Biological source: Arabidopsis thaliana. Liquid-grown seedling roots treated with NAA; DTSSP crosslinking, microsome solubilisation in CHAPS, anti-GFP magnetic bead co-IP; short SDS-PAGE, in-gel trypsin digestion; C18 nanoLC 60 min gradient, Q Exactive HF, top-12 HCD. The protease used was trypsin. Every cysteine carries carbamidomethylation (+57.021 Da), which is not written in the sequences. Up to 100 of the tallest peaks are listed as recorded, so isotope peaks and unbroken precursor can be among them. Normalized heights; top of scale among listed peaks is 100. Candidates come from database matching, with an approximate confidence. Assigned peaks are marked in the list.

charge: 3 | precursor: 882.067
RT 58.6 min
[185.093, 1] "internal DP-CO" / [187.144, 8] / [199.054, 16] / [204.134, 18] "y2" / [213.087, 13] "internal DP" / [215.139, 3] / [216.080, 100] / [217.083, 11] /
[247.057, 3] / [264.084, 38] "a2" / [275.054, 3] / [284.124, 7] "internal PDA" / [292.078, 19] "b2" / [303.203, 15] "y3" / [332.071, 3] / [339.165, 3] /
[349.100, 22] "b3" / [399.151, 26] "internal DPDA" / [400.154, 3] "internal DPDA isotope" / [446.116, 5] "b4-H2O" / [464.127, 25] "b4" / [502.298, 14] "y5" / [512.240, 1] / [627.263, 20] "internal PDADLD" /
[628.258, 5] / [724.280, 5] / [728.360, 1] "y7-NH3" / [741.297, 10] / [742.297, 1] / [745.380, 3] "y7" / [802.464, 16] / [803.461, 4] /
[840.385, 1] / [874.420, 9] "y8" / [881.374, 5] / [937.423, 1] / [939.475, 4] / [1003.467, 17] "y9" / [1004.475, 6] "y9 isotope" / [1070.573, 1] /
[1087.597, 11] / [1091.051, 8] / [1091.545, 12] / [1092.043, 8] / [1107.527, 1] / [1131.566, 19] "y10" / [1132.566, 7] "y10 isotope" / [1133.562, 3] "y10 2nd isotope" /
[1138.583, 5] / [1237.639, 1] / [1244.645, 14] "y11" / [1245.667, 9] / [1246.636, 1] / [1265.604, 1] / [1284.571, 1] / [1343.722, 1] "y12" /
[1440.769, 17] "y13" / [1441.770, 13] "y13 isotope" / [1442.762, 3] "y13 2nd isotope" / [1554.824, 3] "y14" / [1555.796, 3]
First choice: CMGDPDADLDNPVLKEEQDAQVGK
Certainty: 99%
Alternative assignments: none in contention
Formula: C108H174N30O43S2
Monoisotopic mass: 2643.1792 Da
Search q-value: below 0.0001
Observed mass: 2643.179 Da